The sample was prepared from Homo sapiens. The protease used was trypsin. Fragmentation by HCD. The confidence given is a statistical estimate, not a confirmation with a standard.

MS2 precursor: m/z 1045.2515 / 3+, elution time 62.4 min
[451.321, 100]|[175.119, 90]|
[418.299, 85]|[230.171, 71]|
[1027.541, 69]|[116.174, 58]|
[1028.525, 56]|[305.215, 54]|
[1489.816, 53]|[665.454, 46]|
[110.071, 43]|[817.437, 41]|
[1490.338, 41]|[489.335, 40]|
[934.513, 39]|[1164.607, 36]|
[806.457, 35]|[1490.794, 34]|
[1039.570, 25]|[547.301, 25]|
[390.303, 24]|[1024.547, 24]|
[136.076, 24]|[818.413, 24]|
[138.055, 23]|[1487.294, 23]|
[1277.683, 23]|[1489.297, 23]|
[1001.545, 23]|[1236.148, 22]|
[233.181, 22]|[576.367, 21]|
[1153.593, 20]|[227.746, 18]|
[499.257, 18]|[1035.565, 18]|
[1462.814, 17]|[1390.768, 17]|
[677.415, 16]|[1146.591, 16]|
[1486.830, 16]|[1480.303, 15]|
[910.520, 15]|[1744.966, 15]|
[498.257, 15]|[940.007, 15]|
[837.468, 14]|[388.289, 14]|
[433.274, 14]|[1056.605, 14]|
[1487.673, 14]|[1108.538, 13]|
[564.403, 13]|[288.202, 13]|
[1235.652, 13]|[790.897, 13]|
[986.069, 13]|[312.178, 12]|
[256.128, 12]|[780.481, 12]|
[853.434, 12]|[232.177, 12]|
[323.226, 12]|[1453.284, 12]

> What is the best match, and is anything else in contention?
(+304.21)-LASTEQTELLASK(+304.21)EDEDTIK(+304.21)
Match confidence: 99%
Next best: n/a

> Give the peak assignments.
y(1) 451.321, b(1) 418.299, intact tag 305.215, y(3) 665.454, b(2) 489.335, b(6) 934.513, b(8) 1164.607, b(5) 806.457, precursor-NH3+++ 1039.570, a(1) 390.303, y(6) 1024.547, b(9) 1277.683, b(3) 576.367, y(7) 1153.593, b(7) 1035.565, b(10) 1390.768, b(4) 677.415, b(8)-H2O 1146.591, y(2) 564.403, y(4) 780.481

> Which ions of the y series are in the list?
y1, y2, y3, y4, y6 and y7.

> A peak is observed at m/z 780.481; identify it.
Ion y(4) is the peak at m/z 780.481: the last 4 residues (DTIK), charge 1+.

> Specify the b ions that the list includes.
b1, b2, b3, b4, b5, b6, b7, b8, b9 and b10.